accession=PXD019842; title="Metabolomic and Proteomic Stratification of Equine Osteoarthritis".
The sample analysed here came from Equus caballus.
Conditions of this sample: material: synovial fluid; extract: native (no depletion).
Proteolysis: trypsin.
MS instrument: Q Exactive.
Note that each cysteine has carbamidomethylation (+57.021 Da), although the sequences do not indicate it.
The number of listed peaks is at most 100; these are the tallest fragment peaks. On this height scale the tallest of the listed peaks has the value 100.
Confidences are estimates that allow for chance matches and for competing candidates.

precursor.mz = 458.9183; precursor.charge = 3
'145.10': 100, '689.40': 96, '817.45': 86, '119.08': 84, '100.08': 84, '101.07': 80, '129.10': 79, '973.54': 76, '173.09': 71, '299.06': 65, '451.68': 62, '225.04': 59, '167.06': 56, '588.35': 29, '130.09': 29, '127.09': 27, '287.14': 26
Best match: ATTQGVQTTRPSK (prob. 0.90)
Share of listed intensity explained: 61% | Cleavages seen: 5 of 12 | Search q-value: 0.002 | Precursor neutral mass: 1373.733 Da | Peptide ends: one end was not made by the enzyme | Order taken from the database: A1-T2, T3-Q4, G5-V6, T9-K13
Fragment annotation: 588.35 y5, 689.40 y6, 817.45 y7, 973.54 y9, 173.09 b2, 129.10 y1-H2O, 130.09 y1-NH3, 145.10 a2, 287.14 int. TQG, 101.07 imm. Q